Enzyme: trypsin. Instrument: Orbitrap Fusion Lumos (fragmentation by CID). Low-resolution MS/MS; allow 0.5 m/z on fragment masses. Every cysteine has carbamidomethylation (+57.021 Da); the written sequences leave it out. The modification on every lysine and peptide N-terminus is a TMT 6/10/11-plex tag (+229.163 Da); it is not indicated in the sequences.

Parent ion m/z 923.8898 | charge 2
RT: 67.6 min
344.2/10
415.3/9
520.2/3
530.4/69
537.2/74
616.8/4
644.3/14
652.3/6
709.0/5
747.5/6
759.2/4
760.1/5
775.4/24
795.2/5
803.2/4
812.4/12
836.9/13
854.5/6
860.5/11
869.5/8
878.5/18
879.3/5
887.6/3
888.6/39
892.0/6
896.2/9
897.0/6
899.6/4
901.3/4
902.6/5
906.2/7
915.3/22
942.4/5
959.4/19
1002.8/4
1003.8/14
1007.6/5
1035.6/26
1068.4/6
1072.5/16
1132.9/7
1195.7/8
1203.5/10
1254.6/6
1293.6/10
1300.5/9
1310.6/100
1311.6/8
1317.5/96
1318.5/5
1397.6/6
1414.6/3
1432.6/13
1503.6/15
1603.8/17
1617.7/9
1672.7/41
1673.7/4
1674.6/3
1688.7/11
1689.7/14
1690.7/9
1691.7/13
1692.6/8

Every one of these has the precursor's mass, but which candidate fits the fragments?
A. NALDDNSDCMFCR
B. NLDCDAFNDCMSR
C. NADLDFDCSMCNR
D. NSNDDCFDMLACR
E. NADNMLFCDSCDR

E, that is, NADNMLFCDSCDR.

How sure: 99%
Annotation:
537.2  y4+
652.3  y5+
812.4  y6+
959.4  y7+
1072.5  y8+
1203.5  y9+
1317.5  y10+
1432.6  y11+
1503.6  y12+
344.2  b1+
415.3  b2+
530.4  b3+
644.3  b4+
775.4  b5+
888.6  b6+
1035.6  b7+
1195.7  b8+
1310.6  b9+
1397.6  b10+
1672.7  b12+
520.2  y4-NH3+
795.2  y6-NH3+
942.4  y7-NH3+
1300.5  y10-NH3+
1414.6  y11-H2O+
1293.6  b9-NH3+
747.5  a5+
860.5  a6+
1007.6  a7+
1311.6  b9+ M+1
1318.5  y10+ M+1
1673.7  b12+ M+1